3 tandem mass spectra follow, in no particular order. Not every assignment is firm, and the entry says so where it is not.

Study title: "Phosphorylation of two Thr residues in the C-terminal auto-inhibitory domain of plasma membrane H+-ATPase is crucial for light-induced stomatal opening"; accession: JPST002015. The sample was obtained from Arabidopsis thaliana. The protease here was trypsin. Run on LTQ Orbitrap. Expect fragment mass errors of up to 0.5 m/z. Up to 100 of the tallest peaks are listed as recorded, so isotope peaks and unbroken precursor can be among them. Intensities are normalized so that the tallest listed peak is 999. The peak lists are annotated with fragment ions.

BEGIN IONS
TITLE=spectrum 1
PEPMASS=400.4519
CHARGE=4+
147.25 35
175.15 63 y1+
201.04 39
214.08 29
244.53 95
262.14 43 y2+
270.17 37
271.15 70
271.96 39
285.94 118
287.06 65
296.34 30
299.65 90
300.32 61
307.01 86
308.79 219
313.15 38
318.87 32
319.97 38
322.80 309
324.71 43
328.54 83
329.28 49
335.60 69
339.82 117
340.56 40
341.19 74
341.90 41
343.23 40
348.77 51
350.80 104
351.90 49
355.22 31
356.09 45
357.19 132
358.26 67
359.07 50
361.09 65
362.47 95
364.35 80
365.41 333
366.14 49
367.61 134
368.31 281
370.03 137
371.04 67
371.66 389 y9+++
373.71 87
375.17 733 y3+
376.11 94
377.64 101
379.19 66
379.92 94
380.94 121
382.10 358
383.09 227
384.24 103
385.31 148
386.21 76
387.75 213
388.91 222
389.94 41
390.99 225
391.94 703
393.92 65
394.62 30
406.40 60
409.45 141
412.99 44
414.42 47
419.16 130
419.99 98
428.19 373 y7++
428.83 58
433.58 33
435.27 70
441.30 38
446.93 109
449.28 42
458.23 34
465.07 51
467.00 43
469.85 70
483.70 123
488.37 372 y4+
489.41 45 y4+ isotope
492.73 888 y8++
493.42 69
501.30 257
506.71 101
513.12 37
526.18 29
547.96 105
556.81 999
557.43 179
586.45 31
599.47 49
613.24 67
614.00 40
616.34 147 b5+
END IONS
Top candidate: [Acetyl]-M[Oxidation]PSLEKSVT[Phospho]IISR
P(correct): 60%
Runners-up: [Acetyl]-M[Oxidation]PSLEKS[Phospho]VTIISR - 40%
Too few site-determining ions to place the modification firmly.
Neutral mass: 1597.778 Da

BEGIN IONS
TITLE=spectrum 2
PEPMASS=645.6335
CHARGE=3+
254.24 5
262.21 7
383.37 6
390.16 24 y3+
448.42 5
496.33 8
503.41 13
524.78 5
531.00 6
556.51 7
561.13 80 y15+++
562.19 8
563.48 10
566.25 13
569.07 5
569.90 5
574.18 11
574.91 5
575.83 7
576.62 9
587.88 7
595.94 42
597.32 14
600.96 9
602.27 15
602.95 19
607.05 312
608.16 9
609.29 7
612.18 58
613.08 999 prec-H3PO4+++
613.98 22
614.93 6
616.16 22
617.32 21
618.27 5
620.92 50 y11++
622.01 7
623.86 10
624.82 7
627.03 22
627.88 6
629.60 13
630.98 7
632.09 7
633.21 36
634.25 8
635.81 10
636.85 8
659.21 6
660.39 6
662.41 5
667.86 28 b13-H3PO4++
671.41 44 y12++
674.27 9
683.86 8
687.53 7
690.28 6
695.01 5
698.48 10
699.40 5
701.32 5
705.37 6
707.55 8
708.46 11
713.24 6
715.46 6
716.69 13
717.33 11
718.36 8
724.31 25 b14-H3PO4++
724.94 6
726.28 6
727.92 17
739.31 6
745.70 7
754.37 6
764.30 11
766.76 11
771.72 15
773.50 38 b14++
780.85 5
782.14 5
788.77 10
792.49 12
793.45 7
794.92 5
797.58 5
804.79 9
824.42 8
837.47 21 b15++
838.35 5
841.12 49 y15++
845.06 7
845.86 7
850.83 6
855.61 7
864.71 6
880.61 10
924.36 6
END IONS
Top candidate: SS[Phospho]PELTETHGEALLQSR
P(correct): 80%
Runners-up: S[Phospho]SPELTETHGEALLQSR - 15%
Too few site-determining ions to place the modification firmly.
Neutral mass: 1933.879 Da

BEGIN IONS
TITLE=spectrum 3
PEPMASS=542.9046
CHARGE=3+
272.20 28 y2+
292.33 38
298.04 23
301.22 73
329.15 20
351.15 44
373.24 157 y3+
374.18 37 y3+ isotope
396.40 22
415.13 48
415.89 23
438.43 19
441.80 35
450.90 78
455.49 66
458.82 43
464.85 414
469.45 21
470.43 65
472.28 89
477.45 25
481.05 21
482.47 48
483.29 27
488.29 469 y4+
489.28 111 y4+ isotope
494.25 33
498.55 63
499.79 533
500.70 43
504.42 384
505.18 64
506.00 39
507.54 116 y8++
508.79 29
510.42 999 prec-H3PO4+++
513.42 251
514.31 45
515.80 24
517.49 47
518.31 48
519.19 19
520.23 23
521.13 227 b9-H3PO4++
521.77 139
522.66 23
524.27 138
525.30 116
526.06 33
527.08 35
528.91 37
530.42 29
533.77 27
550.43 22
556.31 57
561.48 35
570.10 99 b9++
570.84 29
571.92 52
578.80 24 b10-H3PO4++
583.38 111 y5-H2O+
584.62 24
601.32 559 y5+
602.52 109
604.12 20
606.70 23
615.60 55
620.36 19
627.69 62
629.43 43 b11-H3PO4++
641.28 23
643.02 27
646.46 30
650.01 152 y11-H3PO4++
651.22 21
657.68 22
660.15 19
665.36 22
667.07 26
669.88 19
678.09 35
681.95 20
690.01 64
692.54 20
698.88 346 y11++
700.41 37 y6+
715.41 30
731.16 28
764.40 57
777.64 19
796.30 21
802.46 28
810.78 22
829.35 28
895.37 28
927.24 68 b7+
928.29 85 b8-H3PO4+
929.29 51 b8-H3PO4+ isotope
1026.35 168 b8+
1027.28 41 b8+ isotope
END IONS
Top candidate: VMS[Phospho]SKS[Phospho]FVLDTPR
P(correct): 60%
Runners-up: VMSS[Phospho]KS[Phospho]FVLDTPR - 40%
Too few site-determining ions to place the modification firmly.
Neutral mass: 1625.692 Da